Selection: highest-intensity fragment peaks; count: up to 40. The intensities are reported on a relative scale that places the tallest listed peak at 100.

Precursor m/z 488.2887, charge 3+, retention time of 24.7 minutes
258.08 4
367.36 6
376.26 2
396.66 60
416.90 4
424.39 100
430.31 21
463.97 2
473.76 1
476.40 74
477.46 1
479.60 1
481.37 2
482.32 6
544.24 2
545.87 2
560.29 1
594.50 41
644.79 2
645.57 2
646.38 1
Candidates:
  SSTPEEVK[TMT6plex]K[TMT6plex] | high
Molecular formula: C58[13C]8H113N13[15N]2O21; Matched intensity: 45%; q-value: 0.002; Order taken from the database: none
Interpreted peaks: 376.26 y1 | 367.36 y2(2+) | 416.90 y3(2+) | 481.37 y4(2+) | 545.87 y5(2+) | 594.50 y6(2+) | 396.66 y6(3+) | 644.79 y7(2+) | 430.31 y7(3+) | 544.24 b8(2+) | 258.08 b3-18 | 482.32 precursor-18(3+)

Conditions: Organism: Homo sapiens. The proteins had been digested by trypsin. The instrument was Orbitrap Fusion Lumos, and the fragmentation method was CID. Low-resolution MS/MS; allow 0.5 m/z on fragment masses.